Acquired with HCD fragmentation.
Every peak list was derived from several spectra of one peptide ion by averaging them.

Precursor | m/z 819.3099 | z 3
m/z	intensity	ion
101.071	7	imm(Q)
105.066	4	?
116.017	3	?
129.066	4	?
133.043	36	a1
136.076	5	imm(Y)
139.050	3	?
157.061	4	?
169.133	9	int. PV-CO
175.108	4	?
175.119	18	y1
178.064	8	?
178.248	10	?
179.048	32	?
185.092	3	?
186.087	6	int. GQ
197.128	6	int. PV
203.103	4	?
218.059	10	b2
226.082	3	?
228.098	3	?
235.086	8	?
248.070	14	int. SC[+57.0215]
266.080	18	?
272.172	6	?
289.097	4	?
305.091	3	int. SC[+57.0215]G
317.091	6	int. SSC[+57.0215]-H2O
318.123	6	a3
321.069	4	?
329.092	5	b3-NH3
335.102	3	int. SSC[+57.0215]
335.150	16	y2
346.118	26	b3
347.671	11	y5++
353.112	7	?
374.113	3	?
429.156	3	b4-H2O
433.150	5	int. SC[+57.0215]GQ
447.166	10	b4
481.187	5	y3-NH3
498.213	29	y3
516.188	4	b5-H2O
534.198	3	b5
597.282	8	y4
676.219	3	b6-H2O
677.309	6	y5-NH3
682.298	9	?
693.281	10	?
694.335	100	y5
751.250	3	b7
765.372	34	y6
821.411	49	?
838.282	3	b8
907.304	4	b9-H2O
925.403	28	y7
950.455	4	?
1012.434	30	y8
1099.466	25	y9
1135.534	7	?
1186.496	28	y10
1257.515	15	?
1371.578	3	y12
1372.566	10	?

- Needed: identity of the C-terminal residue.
  It is arginine (R).

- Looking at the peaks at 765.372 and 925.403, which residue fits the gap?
  They sit 160.031 apart, and that matches cysteine (C) with carbamidomethylation (residue mass 160.031).

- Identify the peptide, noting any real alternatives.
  {"C[+57.0215]GQTSC[+57.0215]GSSC[+57.0215]GQSSSC[+57.0215]APVYC[+57.0215]R": 0.99}